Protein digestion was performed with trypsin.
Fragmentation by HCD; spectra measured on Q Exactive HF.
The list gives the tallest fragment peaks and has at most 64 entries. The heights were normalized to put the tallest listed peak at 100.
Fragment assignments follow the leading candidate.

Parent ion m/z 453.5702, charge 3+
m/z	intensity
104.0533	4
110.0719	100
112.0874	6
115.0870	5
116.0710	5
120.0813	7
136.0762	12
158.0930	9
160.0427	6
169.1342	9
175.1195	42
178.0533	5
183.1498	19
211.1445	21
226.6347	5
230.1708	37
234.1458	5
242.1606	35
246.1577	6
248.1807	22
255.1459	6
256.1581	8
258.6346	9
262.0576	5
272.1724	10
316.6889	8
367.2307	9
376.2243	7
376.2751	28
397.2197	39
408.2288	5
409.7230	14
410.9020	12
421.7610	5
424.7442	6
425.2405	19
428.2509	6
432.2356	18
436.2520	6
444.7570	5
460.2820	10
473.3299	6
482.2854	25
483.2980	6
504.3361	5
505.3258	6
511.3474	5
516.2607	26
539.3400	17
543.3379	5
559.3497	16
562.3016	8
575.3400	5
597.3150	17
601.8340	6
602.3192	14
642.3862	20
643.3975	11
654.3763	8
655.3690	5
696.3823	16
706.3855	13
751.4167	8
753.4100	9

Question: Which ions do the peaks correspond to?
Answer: M immonium = 104.0533 | H immonium = 110.0719 | R-NH3 immonium = 112.0874 | y1-NH3 = 158.0930 | y1 = 175.1195 | y4-CH4SO++ = 226.6347 | tag ion = 230.1708 | y2-NH3 = 255.1459 | y4++ = 258.6346 | y2 = 272.1724 | precursor-CH4SO+++ = 432.2356 | b2 = 460.2820 | y4 = 516.2607 | b3 = 559.3497 | b4-CH4SO = 642.3862 | b4 = 706.3855

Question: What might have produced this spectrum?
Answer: [+229.1629]-MVVM[+15.9949]HPM[+15.9949]PR
How sure: 98%

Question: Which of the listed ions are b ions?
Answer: b2, b3 and b4.

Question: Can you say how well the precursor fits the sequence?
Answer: Calculated m/z 453.5697 implies an error of +1.2 ppm.

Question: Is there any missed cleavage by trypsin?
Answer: No site was missed.